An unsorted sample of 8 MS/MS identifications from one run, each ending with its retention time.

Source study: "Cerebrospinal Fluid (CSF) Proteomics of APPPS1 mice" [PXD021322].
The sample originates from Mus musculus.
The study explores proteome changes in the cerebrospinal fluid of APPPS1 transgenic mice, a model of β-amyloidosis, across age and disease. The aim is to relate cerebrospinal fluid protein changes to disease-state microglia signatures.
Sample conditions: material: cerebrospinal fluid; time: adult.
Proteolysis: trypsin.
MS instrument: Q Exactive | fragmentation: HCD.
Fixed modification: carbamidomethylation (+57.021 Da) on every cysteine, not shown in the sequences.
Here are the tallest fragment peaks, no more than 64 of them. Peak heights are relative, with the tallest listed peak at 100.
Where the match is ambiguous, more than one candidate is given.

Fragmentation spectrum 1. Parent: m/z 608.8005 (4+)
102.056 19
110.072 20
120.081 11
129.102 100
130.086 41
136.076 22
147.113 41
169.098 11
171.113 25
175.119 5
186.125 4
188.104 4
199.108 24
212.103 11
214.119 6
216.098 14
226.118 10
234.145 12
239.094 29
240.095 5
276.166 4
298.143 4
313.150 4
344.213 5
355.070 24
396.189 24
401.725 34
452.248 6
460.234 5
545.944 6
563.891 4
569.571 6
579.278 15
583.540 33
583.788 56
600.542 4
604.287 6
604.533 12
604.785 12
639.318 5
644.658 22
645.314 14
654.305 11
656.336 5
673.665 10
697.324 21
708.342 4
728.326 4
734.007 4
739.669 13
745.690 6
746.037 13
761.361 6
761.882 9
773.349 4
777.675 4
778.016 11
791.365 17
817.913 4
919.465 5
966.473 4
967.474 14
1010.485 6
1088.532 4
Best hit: TPNTSPAELKDMVEKHSDFASK
How sure: 99%
Lower-ranked matches: none
Matched peaks: 102.056 (imm(E)), 110.072 (imm(H)), 120.081 (imm(F)), 129.102 (y1-H2O), 130.086 (y1-NH3), 147.113 (y1), 171.113 (a2), 199.108 (b2), 234.145 (y2), 313.150 (b3), 396.189 (y7(2+)), 452.248 (y4), 460.234 (y8(2+)), 583.540 (y21(4+)), 583.788 (y21(4+) 13C), 604.287 (p-H2O(4+)), 604.533 (p-NH3(4+)), 604.785 (p-NH3(4+) 13C), 644.658 (y17(3+)), 654.305 (y6), 673.665 (y18(3+)), 697.324 (y12(2+)), 761.361 (y13(2+)), 773.349 (y7-H2O), 791.365 (y7), 817.913 (y14(2+)), 919.465 (y8), 966.473 (y17(2+))
RT (min): 94.7

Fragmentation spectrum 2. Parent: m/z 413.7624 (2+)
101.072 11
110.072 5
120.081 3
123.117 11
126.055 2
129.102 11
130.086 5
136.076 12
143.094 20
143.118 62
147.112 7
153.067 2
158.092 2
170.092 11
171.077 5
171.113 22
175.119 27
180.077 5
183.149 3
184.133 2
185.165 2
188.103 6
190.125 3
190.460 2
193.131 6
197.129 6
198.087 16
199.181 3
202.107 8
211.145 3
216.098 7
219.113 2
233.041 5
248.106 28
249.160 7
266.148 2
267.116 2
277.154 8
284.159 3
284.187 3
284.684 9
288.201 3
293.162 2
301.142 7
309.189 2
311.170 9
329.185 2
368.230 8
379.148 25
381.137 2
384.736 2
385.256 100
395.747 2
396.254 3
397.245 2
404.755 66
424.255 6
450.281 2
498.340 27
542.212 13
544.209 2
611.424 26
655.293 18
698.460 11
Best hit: QSIIPLR
How sure: 95%
Lower-ranked matches: none
Matched peaks: 101.072 (a1), 158.092 (y1-NH3), 175.119 (y1), 183.149 (int(IP-CO)), 188.103 (a2), 198.087 (b2-H2O), 211.145 (int(IP)), 216.098 (b2), 288.201 (y2), 311.170 (b3-H2O), 329.185 (b3), 368.230 (y3-NH3), 385.256 (y3), 404.755 (p-H2O(2+)), 424.255 (b4-H2O), 498.340 (y4), 611.424 (y5), 698.460 (y6)
RT (min): 80.7

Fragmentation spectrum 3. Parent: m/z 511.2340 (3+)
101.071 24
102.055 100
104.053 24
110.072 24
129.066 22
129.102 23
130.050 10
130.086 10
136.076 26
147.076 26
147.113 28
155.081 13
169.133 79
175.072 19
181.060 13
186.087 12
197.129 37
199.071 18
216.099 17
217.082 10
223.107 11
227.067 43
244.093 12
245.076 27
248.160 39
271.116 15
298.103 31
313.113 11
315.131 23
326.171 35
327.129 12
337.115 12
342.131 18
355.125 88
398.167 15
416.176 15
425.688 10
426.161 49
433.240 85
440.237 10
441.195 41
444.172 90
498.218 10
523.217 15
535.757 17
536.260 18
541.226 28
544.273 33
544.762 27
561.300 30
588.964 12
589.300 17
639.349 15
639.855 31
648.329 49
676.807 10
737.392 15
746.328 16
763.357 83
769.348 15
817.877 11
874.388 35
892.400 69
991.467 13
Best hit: EDAGAPVEDSQGQTK
How sure: 99%
Lower-ranked matches: none
Matched peaks: 101.071 (imm(Q)), 102.055 (a1), 129.066 (int(AG)), 129.102 (y1-H2O), 130.086 (y1-NH3), 147.113 (y1), 169.133 (int(PV-CO)), 186.087 (int(QG)), 197.129 (int(PV)), 216.099 (int(SQ)), 217.082 (a2), 227.067 (b2-H2O), 244.093 (int(DAG)), 245.076 (b2), 248.160 (y2), 298.103 (b3-H2O), 315.131 (int(DAGA)), 326.171 (int(PVE)), 355.125 (b4-H2O), 416.176 (a5), 426.161 (b5-H2O), 433.240 (y4), 441.195 (int(PVED)), 444.172 (b5), 523.217 (b6-H2O), 535.757 (y10-H2O(2+)), 536.260 (y10-H2O(2+) 13C), 541.226 (b6), 544.273 (y5-NH3), 544.762 (y10(2+)), 561.300 (y5), 648.329 (y6), 746.328 (y7-NH3), 763.357 (y7), 874.388 (y8-H2O), 892.400 (y8), 991.467 (y9)
RT (min): 29.3

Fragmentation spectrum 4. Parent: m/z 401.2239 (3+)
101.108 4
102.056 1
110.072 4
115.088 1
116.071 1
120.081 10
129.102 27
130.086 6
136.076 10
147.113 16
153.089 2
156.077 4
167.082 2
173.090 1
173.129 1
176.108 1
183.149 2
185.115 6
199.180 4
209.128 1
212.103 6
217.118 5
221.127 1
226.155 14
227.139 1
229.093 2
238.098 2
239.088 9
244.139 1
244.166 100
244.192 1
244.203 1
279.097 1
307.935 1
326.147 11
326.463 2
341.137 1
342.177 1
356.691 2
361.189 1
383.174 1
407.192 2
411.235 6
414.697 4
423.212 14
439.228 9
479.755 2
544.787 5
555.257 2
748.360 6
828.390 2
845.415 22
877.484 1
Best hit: IPNNLKYDPK
How sure: 98%
Lower-ranked matches: none
Matched peaks: 101.108 (imm(K)), 129.102 (y1-H2O), 130.086 (y1-NH3), 136.076 (imm(Y)), 147.113 (y1), 183.149 (a2), 212.103 (int(PN)), 226.155 (y2-H2O), 227.139 (y2-NH3), 229.093 (int(NN)), 244.166 (y2), 279.097 (int(YD)), 326.147 (int(PNN)), 342.177 (int(NNL)), 407.192 (int(KYD)), 411.235 (a4), 439.228 (b4), 479.755 (b8(2+)), 544.787 (y9(2+)), 877.484 (y7)
RT (min): 44.0

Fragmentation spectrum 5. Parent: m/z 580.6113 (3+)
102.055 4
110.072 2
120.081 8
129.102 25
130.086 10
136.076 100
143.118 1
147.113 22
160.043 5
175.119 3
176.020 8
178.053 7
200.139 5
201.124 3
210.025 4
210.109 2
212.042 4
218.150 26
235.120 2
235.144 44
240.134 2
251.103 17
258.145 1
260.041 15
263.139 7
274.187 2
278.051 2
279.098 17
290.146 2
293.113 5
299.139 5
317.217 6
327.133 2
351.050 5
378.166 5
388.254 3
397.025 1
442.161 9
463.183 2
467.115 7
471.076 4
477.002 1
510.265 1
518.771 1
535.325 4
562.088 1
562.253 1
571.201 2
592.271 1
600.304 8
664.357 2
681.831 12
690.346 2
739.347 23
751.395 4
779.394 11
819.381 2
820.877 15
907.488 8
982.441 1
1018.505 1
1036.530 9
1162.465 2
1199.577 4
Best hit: VYDYYEKDEFAVAK
How sure: 99%
Lower-ranked matches: none
Matched peaks: 102.055 (imm(E)), 120.081 (imm(F)), 129.102 (y1-H2O), 130.086 (y1-NH3), 136.076 (imm(Y)), 147.113 (y1), 200.139 (y2-H2O), 201.124 (y2-NH3), 218.150 (y2), 235.144 (a2), 240.134 (int(EK-H2O)), 251.103 (int(YD-CO)), 258.145 (int(EK)), 263.139 (b2), 279.098 (int(YD)), 293.113 (int(YE)), 299.139 (int(YY-CO)), 317.217 (y3), 327.133 (int(YY)), 378.166 (b3), 388.254 (y4), 442.161 (int(YDY)), 463.183 (int(DEFA)), 518.771 (y9(2+)), 535.325 (y5), 571.201 (int(DYYE)), 600.304 (y10(2+)), 681.831 (y11(2+)), 739.347 (y12(2+)), 779.394 (y7), 820.877 (y13(2+)), 907.488 (y8), 1036.530 (y9)
RT (min): 89.6

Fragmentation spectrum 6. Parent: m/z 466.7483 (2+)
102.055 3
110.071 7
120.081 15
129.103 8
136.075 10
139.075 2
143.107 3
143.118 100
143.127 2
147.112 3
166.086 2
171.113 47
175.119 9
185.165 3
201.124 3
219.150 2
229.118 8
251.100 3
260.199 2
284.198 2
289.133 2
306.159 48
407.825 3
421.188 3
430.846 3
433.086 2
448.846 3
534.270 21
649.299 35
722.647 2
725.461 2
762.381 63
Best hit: AVLDLDMR
How sure: 99%
Lower-ranked matches: none
Matched peaks: 143.118 (a2), 171.113 (b2), 175.119 (y1), 201.124 (int(LD-CO)), 229.118 (int(LD)), 284.198 (b3), 289.133 (y2-NH3), 306.159 (y2), 421.188 (y3), 534.270 (y4), 649.299 (y5), 762.381 (y6)
RT (min): 102.1

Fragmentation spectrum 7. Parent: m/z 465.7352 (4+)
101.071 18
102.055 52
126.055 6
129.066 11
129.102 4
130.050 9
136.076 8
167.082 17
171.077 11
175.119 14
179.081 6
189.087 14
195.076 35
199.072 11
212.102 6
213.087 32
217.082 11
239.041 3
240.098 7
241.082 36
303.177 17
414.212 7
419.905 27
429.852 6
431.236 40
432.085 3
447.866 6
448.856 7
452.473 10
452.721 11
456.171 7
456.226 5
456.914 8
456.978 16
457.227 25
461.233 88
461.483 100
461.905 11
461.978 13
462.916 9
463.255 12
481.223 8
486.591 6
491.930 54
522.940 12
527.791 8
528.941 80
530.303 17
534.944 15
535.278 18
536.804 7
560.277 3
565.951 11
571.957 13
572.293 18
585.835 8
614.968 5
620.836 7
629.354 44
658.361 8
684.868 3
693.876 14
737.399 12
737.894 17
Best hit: QEESESVRKEQVQQR
How sure: 99%
Lower-ranked matches: none
Matched peaks: 101.071 (a1), 102.055 (imm(E)), 175.119 (y1), 189.087 (int(ES-CO)), 199.072 (int(ES-H2O)), 217.082 (int(ES)), 240.098 (b2-H2O), 241.082 (b2-NH3), 303.177 (y2), 414.212 (y3-NH3), 419.905 (y10(3+)), 431.236 (y3), 456.171 (b4-H2O), 461.233 (p-H2O(4+)), 461.483 (p-NH3(4+)), 462.916 (y11(3+)), 463.255 (y11(3+) 13C), 491.930 (y12(3+)), 527.791 (y8-NH3(2+)), 530.303 (y4), 534.944 (y13(3+)), 535.278 (y13(3+) 13C), 585.835 (y9(2+)), 620.836 (y10-NH3(2+)), 629.354 (y10(2+)), 658.361 (y5), 684.868 (y11-H2O(2+)), 693.876 (y11(2+))
RT (min): 15.3

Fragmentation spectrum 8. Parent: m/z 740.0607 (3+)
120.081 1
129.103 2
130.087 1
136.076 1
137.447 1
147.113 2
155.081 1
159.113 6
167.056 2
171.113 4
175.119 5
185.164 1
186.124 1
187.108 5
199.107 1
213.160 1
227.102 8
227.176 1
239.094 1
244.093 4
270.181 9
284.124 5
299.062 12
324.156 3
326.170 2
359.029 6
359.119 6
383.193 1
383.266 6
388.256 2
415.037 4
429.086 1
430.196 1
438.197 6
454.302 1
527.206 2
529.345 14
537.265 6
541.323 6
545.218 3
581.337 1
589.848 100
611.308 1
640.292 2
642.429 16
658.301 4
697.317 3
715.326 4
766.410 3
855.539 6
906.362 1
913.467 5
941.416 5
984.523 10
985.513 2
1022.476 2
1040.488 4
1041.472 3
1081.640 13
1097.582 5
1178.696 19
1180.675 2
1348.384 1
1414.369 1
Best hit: SVDQDLGPEVPPENVLGALLR
How sure: 99%
Lower-ranked matches: none
Matched peaks: 155.081 (int(GP)), 159.113 (a2), 171.113 (int(LG)), 175.119 (y1), 185.164 (int(VL-CO)), 187.108 (b2), 199.107 (int(PE-CO)), 213.160 (int(VL)), 227.102 (int(PE)), 227.176 (int(LL)), 244.093 (int(DQ)), 270.181 (int(VLG)), 284.124 (b3-H2O), 324.156 (int(PPE)), 326.170 (int(PEV)), 359.119 (int(DQD)), 383.193 (int(DLGP)), 430.196 (b4), 438.197 (int(PPEN)), 527.206 (b5-H2O), 529.345 (y5), 537.265 (int(PPENV)), 541.323 (y10(2+)), 545.218 (b5), 581.337 (y11-NH3(2+)), 589.848 (y11(2+)), 640.292 (b6-H2O), 642.429 (y6), 658.301 (b6), 697.317 (b7-H2O), 715.326 (b7), 855.539 (y8), 941.416 (b9), 1022.476 (b10-H2O), 1040.488 (b10), 1081.640 (y10), 1178.696 (y11)
RT (min): 193.4